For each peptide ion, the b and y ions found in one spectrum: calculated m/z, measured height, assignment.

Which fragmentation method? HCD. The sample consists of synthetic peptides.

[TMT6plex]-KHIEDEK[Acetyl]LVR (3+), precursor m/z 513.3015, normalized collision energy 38
175.119(32.0) "y1"
248.166(100.0) "b2^2+"
274.187(5.0) "y2"
304.708(10.0) "b3^2+"
369.229(3.0) "b4^2+"
387.271(6.0) "y3"
426.742(5.0) "b5^2+"
495.324(51.0) "b2"
557.377(8.0) "y4"
576.317(4.0) "b7^2+"
632.859(3.0) "b8^2+"
686.420(21.0) "y5"
801.446(23.0) "y6"
930.489(39.0) "y7"
1043.573(18.0) "y8"

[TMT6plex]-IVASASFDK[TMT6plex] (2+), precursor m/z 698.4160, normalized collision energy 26
343.254(75.0) "b1"
376.276(100.0) "y1"
442.323(45.0) "b2"
491.303(11.0) "y2"
513.360(34.0) "b3"
600.392(22.0) "b4"
638.371(12.0) "y3"
671.429(20.0) "b5"
725.403(24.0) "y4"
758.461(12.0) "b6"
796.440(18.0) "y5"
883.472(35.0) "y6"
905.529(3.0) "b7"
954.509(53.0) "y7"
1020.556(63.0) "b8"
1053.578(67.0) "y8"

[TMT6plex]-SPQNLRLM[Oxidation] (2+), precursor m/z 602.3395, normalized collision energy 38
166.053(16.7) "y1"
279.137(16.7) "y2"
317.202(100.0) "b1"
463.274(100.0) "b6^2+"
519.817(25.0) "b7^2+"
542.314(33.3) "b3"
656.357(50.0) "b4"
769.441(25.0) "b5"
887.477(33.3) "y7"

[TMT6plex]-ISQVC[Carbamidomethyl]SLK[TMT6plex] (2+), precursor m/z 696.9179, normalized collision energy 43
343.254(100.0) "b1"
376.276(99.0) "y1"
430.286(62.0) "b2"
489.360(28.0) "y2"
558.345(75.0) "b3"
576.392(29.0) "y3"
657.413(26.0) "b4"
736.422(36.0) "y4"
817.444(18.0) "b5"
835.491(15.0) "y5"
904.476(12.0) "b6"
963.549(4.0) "y6"
1017.560(3.0) "b7"
1050.582(15.0) "y7"

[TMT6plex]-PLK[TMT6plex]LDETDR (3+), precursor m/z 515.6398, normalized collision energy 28
175.119(62.0) "y1"
391.194(12.0) "y3"
399.286(8.0) "b3^2+"
455.828(7.0) "b4^2+"
513.342(67.0) "b5^2+"
520.236(30.0) "y4"
553.306(2.0) "y7^2+"
577.863(23.0) "b6^2+"
609.848(2.0) "y8^2+"
628.387(7.0) "b7^2+"
635.263(3.0) "y5"
685.900(100.0) "b8^2+"

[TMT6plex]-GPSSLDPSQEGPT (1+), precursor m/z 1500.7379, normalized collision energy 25
471.276(2.0) "b3"
558.308(3.0) "b4"
671.393(8.0) "b5"
715.326(7.0) "y7"
786.419(100.0) "b6"
830.353(1.0) "y8"
970.504(3.0) "b8"
1098.563(7.0) "b9"
1214.554(5.0) "y12"
1227.605(17.0) "b10"
1284.627(8.0) "b11"
1381.680(1.0) "b12"

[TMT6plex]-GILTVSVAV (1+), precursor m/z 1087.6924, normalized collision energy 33
400.276(53.0) "b2"
513.360(81.0) "b3"
614.407(98.0) "b4"
713.476(65.0) "b5"
800.508(100.0) "b6"
899.576(50.0) "b7"
970.613(53.0) "b8"

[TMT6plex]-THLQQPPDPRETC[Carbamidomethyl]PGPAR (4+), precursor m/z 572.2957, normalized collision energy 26
355.213(4.0) "b4^2+"
419.243(10.0) "b5^2+"
467.769(2.0) "b6^2+"
468.277(2.0) "b2"
483.902(2.0) "y13^3+"
570.783(100.0) "y10^2+"
573.809(37.0) "b8^2+"
581.361(2.0) "b3"
676.822(1.0) "y12^2+"
709.419(3.0) "b4"
725.349(8.0) "y13^2+"
789.378(2.0) "y14^2+"
837.478(10.0) "b5"

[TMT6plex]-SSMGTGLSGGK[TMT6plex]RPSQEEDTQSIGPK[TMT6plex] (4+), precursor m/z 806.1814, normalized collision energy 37
237.168(10.0) "y2^2+"
265.679(3.0) "y3^2+"
317.202(8.0) "b1"
376.276(30.0) "y1"
404.234(5.0) "b2"
473.328(49.0) "y2"
526.633(6.0) "b12^3+"
530.350(100.0) "y3"
535.275(5.0) "b3"
592.296(4.0) "b4"
630.680(2.0) "b15^3+"
643.434(22.0) "y4"
673.695(6.0) "b16^3+"
693.344(3.0) "b5"
711.395(6.0) "b11^2+"
716.709(8.0) "b17^3+"
730.466(28.0) "y5"
750.365(9.0) "b6"
755.051(72.0) "b18^3+"
774.391(7.0) "y12^2+"
787.092(1.0) "y18^3+"
788.734(14.0) "b19^3+"
831.420(46.0) "b20^3+"
843.794(2.0) "y20^3+"
858.525(4.0) "y6"
860.431(41.0) "b21^3+"
863.449(5.0) "b7"
881.488(2.0) "b14^2+"
896.484(2.0) "y22^3+"
898.125(11.0) "b22^3+"
917.132(13.0) "b23^3+"
940.164(1.0) "y23^3+"
945.517(2.0) "b15^2+"
950.481(3.0) "b8"
959.572(12.0) "y7"
969.174(2.0) "y24^3+"
1007.503(3.0) "b9"
1010.038(2.0) "b16^2+"
1074.560(7.0) "b17^2+"
1132.073(20.0) "b18^2+"
1180.135(2.0) "y18^2+"
1182.597(6.0) "b19^2+"
1246.626(6.0) "b20^2+"
1290.142(6.0) "b21^2+"
1332.684(3.0) "y10"
1375.195(2.0) "b23^2+"

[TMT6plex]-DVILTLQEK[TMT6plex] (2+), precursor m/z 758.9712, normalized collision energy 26
345.197(72.0) "b1"
376.276(67.0) "y1"
444.266(82.0) "b2"
505.318(41.0) "y2"
557.350(100.0) "b3"
633.377(55.0) "y3"
670.434(77.0) "b4"
746.461(44.0) "y4"
771.481(40.0) "b5"
847.509(70.0) "y5"
884.565(23.0) "b6"
960.593(61.0) "y6"
1012.624(15.0) "b7"
1073.677(33.0) "y7"
1141.667(18.0) "b8"
1172.745(18.0) "y8"

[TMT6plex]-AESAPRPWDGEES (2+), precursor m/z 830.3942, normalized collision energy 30
301.207(6.0) "b1"
421.240(4.0) "b6^2+"
430.250(8.0) "b2"
517.282(4.0) "b3"
562.806(5.0) "b8^2+"
588.319(9.0) "b4"
620.320(100.0) "b9^2+"
648.830(2.0) "b10^2+"
713.352(12.0) "b11^2+"
777.873(24.0) "b12^2+"
819.316(8.0) "y7"
841.473(5.0) "b6"
1072.469(6.0) "y9"
1143.506(3.0) "y10"
1230.539(8.0) "y11"
1359.581(4.0) "y12"

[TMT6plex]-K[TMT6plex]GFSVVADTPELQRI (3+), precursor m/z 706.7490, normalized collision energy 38
132.102(1.0) "y1"
288.203(5.0) "y2"
294.218(6.0) "b1^2+"
322.728(8.0) "b2^2+"
378.224(10.0) "y6^2+"
396.263(28.0) "b3^2+"
416.262(12.0) "y3"
428.748(2.0) "y7^2+"
439.779(97.0) "b4^2+"
489.313(99.0) "b5^2+"
529.346(22.0) "y4"
538.847(70.0) "b6^2+"
574.366(28.0) "b7^2+"
587.428(5.0) "b1"
631.879(100.0) "b8^2+"
644.450(1.0) "b2"
658.388(6.0) "y5"
682.403(30.0) "b9^2+"
730.929(1.0) "b10^2+"
755.441(32.0) "y6"
791.518(4.0) "b3"
795.451(15.0) "b11^2+"
851.993(2.0) "b12^2+"
856.489(44.0) "y7"
878.550(7.0) "b4"
916.022(3.0) "b13^2+"
971.516(12.0) "y8"
977.618(6.0) "b5"
1042.553(19.0) "y9"
1076.687(3.0) "b6"
1141.621(12.0) "y10"
1147.724(1.0) "b7"
1240.690(2.0) "y11"
1262.751(3.0) "b8"
1327.722(3.0) "y12"
1531.812(1.0) "y14"

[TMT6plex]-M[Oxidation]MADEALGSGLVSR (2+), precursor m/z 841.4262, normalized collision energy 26
175.119(29.0) "y1"
262.151(8.0) "y2"
377.206(13.0) "b1"
508.246(14.0) "b2"
531.325(7.0) "y5"
579.283(11.0) "b3"
675.378(30.0) "y7"
694.310(51.0) "b4"
823.353(24.0) "b5"
859.500(34.0) "y9"
894.390(15.0) "b6"
988.542(100.0) "y10"
1007.474(20.0) "b7"
1103.569(25.0) "y11"
1174.606(25.0) "y12"
1208.549(12.0) "b10"
1305.647(28.0) "y13"
1321.633(24.0) "b11"
1420.701(7.0) "b12"
1507.733(6.0) "b13"

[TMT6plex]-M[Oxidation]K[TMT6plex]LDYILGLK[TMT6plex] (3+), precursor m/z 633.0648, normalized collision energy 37
330.236(2.0) "y4^2+"
367.735(2.0) "b2^2+"
376.276(49.0) "y1"
377.206(2.0) "b1"
424.277(3.0) "b3^2+"
481.791(63.0) "b4^2+"
489.360(25.0) "y2"
546.381(100.0) "y3"
563.323(30.0) "b5^2+"
619.865(22.0) "b6^2+"
659.465(83.0) "y4"
676.407(10.0) "b7^2+"
704.917(7.0) "b8^2+"
760.994(16.0) "y9^2+"
772.549(17.0) "y5"
935.613(55.0) "y6"
962.575(2.0) "b4"
1050.640(8.0) "y7"
1125.638(2.0) "b5"
1163.724(4.0) "y8"
1238.722(1.0) "b6"